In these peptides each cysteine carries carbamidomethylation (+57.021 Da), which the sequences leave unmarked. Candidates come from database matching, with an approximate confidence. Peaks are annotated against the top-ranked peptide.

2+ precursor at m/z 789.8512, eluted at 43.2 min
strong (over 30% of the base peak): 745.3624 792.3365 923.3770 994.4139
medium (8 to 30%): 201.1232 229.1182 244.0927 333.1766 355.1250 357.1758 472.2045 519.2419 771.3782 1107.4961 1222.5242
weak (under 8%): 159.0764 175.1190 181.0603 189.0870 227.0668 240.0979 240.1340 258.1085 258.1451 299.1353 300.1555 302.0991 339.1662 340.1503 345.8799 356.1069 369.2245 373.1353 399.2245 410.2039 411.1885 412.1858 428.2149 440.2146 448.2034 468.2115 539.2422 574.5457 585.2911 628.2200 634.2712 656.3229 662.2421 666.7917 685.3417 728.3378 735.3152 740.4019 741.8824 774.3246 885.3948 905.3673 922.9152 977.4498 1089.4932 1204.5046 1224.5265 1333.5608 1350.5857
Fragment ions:
m/z 159.0764: internal GT
m/z 201.1232: a2
m/z 229.1182: b2
m/z 240.0979: internal EQ-H2O
m/z 244.0927: internal QD
m/z 258.1085: internal EQ
m/z 258.1451: y2-H2O
m/z 300.1555: internal DLA
m/z 302.0991: internal DAD
m/z 333.1766: y3
m/z 339.1662: b3-H2O
m/z 340.1503: b3-NH3
m/z 355.1250: internal EQD-H2O
m/z 357.1758: b3
m/z 373.1353: internal EQD
m/z 428.2149: internal QDLA
m/z 448.2034: y4
m/z 472.2045: b4
m/z 519.2419: y5
m/z 585.2911: b5
m/z 634.2712: y6
m/z 656.3229: b6
m/z 666.7917: y13-H2O++
m/z 735.3152: y7
m/z 774.3246: y8-H2O
m/z 792.3365: y8
m/z 905.3673: y9-H2O
m/z 923.3770: y9
m/z 994.4139: y10
m/z 1089.4932: y11-H2O
m/z 1107.4961: y11
m/z 1204.5046: y12-H2O
m/z 1222.5242: y12
m/z 1333.5608: y13-NH3
m/z 1350.5857: y13
Best candidate: VEQDLAMGTDADGEK
Reliability: firm
Formula: C63H103N17O28S
Calculated monoisotopic mass: 1577.6879 Da
Precursor mass error: -0.0 ppm
Matched intensity: 66%
Bond coverage: 11 of 14
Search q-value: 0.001
Source protein: Sec1-like protein (O62547)
Location: 366-380

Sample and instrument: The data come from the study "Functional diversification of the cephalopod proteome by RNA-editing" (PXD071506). Organisms in this study: Homo sapiens and Doryteuthis pealeii. Proteolysis: trypsin. Spectra were acquired by HCD fragmentation; the instrument was Orbitrap Exploris 480.